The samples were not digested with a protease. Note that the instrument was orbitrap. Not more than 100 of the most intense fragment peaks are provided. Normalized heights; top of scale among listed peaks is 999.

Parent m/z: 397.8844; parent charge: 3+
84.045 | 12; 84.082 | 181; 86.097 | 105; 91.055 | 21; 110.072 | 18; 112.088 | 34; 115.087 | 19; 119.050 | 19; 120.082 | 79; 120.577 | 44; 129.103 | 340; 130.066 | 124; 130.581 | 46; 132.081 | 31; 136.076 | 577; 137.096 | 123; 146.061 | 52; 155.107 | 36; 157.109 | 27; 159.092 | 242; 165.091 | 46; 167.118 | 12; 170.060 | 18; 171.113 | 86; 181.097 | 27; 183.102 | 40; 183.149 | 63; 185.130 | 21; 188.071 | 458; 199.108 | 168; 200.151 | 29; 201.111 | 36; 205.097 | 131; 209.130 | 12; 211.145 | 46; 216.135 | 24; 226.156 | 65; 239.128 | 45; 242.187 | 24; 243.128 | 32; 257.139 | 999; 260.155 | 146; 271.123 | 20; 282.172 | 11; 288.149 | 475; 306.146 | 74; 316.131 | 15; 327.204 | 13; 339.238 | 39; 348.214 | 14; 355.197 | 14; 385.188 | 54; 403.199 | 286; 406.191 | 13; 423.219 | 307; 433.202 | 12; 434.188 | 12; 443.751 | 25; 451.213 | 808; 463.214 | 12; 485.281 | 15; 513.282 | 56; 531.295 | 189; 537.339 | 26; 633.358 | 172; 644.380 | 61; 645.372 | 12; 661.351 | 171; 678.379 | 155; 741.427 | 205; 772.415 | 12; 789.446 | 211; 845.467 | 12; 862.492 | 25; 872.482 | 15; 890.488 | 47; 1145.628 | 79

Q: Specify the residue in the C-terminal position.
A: Tryptophan [W].

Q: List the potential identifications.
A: RMYPLKPTW - 0.99

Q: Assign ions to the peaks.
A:
205.10: y1
306.15: y2
403.20: y3
531.30: y4
644.38: y5
741.43: y6
288.15: b2
451.21: b3
661.35: b5
789.45: b6
443.75: b7 2+
385.19: y3-H2O
513.28: y4-H2O
271.12: b2-NH3
433.20: b3-H2O
434.19: b3-NH3
772.42: b6-NH3
260.16: a2
423.22: a3
633.36: a5
171.11: internal PT-CO
181.10: internal PT-H2O
183.15: internal PL-CO
199.11: internal PT
211.15: internal PL
226.16: internal KP
242.19: internal LK
327.20: internal KPT
339.24: internal PLK
537.34: internal PLKPT
84.08: immonium K-NH3
86.10: immonium L/I
112.09: immonium R-NH3
136.08: immonium Y
159.09: immonium W